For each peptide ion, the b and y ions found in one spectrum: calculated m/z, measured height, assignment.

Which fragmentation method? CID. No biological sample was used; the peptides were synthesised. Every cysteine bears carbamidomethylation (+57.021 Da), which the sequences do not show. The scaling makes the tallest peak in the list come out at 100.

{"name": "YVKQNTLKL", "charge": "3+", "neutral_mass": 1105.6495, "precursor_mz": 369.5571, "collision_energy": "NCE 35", "msms": [[132.102, 3, "y1"], [237.668, 4, "y4²⁺"], [260.197, 6, "y2"], [263.139, 22, "b2"], [294.689, 3, "y5²⁺"], [317.171, 3, "b5²⁺"], [358.719, 23, "y6²⁺"], [373.281, 2, "y3"], [422.766, 100, "y7²⁺"], [472.300, 46, "y8²⁺"], [474.329, 6, "y4"], [488.285, 17, "b8²⁺"], [519.293, 2, "b4"], [588.372, 1, "y5"], [633.336, 1, "b5"], [716.430, 1, "y6"], [847.467, 1, "b7"]]}

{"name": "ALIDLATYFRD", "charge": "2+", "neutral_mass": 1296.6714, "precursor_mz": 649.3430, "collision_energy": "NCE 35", "msms": [[290.146, 9, "y2"], [298.213, 4, "b3"], [413.239, 15, "b4"], [437.214, 36, "y3"], [500.740, 2, "y8²⁺"], [526.324, 29, "b5"], [557.282, 16, "y9²⁺"], [582.824, 100, "b10²⁺"], [597.361, 25, "b6"], [600.278, 32, "y4"], [613.824, 3, "y10²⁺"], [698.408, 17, "b7"], [701.325, 49, "y5"], [772.362, 48, "y6"], [861.472, 14, "b8"], [885.446, 12, "y7"], [1000.473, 19, "y8"], [1008.540, 8, "b9"], [1113.557, 11, "y9"]]}

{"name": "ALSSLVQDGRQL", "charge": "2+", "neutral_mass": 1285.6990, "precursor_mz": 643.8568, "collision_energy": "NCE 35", "msms": [[185.128, 2, "b2"], [260.160, 12, "y2"], [272.160, 7, "b3"], [359.193, 9, "b4"], [408.222, 4, "y7²⁺"], [416.262, 16, "y3"], [464.764, 7, "y8²⁺"], [472.277, 30, "b5"], [473.283, 32, "y4"], [508.280, 9, "y9²⁺"], [514.280, 20, "b10²⁺"], [551.796, 34, "y10²⁺"], [571.345, 62, "b6"], [578.309, 89, "b11²⁺"], [588.310, 59, "y5"], [608.338, 41, "y11²⁺"], [699.404, 36, "b7"], [716.369, 100, "y6"], [814.430, 21, "b8"], [815.437, 95, "y7"], [871.452, 9, "b9"], [928.521, 16, "y8"], [1015.553, 14, "y9"], [1027.553, 62, "b10"], [1102.585, 14, "y10"], [1155.612, 4, "b11"]]}

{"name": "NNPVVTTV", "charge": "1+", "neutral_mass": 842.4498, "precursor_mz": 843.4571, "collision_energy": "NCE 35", "msms": [[326.146, 5, "b3"], [419.250, 1, "y4"], [425.214, 34, "b4"], [524.283, 100, "b5"], [615.371, 73, "y6"], [625.330, 61, "b6"], [726.378, 45, "b7"], [729.414, 2, "y7"]]}

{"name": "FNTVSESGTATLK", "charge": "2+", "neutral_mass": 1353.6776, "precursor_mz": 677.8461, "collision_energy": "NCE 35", "msms": [[260.197, 2, "y2"], [262.119, 14, "b2"], [361.245, 6, "y3"], [363.166, 9, "b3"], [432.282, 6, "y4"], [462.235, 9, "b4"], [533.329, 4, "y5"], [547.290, 2, "y11²⁺"], [549.267, 3, "b5"], [590.351, 16, "y6"], [604.312, 2, "y12²⁺"], [765.341, 3, "b7"], [806.425, 19, "y8"], [893.457, 100, "y9"], [923.411, 2, "b9"], [992.526, 24, "y10"], [994.448, 3, "b10"], [1093.573, 28, "y11"], [1095.495, 3, "b11"], [1207.616, 1, "y12"], [1208.579, 3, "b12"]]}

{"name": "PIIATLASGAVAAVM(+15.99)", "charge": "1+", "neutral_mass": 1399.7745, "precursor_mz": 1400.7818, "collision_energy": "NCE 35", "msms": [[395.265, 2, "b4"], [496.313, 2, "b5"], [609.397, 5, "b6"], [634.323, 3, "y7"], [680.434, 7, "b7"], [721.355, 6, "y8"], [767.466, 4, "b8"], [792.392, 5, "y9"], [824.488, 6, "b9"], [895.525, 50, "b10"], [905.476, 3, "y10"], [994.593, 67, "b11"], [1006.524, 2, "y11"], [1065.630, 58, "b12"], [1077.561, 2, "y12"], [1136.667, 95, "b13"], [1190.645, 2, "y13"], [1235.736, 100, "b14"], [1303.729, 2, "y14"]]}